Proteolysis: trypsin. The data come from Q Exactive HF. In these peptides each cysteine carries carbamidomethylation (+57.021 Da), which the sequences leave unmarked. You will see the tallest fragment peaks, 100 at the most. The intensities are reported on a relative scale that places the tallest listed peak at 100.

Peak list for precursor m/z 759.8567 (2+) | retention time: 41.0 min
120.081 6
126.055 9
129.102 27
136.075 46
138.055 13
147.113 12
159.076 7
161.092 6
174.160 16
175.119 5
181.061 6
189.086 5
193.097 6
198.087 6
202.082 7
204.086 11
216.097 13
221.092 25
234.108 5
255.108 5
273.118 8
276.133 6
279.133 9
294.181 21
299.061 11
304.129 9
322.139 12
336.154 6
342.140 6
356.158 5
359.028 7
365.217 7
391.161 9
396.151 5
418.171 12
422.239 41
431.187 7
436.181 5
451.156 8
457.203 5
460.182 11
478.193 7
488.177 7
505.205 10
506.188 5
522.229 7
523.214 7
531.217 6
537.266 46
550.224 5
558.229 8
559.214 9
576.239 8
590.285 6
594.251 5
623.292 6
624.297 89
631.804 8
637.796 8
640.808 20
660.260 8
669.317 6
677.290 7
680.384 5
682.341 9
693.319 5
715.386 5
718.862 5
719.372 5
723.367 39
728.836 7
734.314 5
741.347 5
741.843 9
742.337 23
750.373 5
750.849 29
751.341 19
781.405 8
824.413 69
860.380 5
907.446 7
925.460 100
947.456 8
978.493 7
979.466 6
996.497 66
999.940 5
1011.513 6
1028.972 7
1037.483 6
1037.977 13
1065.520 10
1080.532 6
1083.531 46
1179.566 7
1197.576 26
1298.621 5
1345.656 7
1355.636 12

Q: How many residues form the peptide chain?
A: 15 residues.

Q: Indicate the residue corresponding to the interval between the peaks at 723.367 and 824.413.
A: The interval measures 101.046 and matches threonine (T), residue mass 101.048.

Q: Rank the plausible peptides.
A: YGTNSATTVSN[Deamidated]GAFK
Confidence in the match: 0.99
Other possibilities: n/a

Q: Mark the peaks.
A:
m/z 120.08: imm F
m/z 129.10: y1-18
m/z 136.08: imm Y
m/z 147.11: y1
m/z 159.08: internal GT
m/z 193.10: a2
m/z 198.09: internal TN-18
m/z 202.08: internal NS
m/z 216.10: internal TN
m/z 221.09: b2
m/z 255.11: internal GTN-18
m/z 273.12: internal GTN
m/z 276.13: internal GAF
m/z 294.18: y2
m/z 304.13: b3-18
m/z 322.14: b3
m/z 365.22: y3
m/z 391.16: internal N[Deamidated]GAF
m/z 418.17: b4-18
m/z 422.24: y4
m/z 436.18: b4
m/z 505.21: b5-18
m/z 506.19: b5-17
m/z 523.21: b5
m/z 537.27: y5
m/z 576.24: b6-18
m/z 590.29: y12-18(2+)
m/z 594.25: b6
m/z 624.30: y6
m/z 640.81: y13-18(2+)
m/z 669.32: y14-18(2+)
m/z 677.29: b7-18
m/z 723.37: y7
m/z 750.85: parent-18(2+)
m/z 751.34: parent-17(2+)
m/z 824.41: y8
m/z 907.45: y9-18
m/z 925.46: y9
m/z 978.49: y10-18
m/z 979.47: y10-17
m/z 996.50: y10
m/z 1065.52: y11-18
m/z 1083.53: y11
m/z 1179.57: y12-18
m/z 1197.58: y12
m/z 1298.62: y13
m/z 1355.64: y14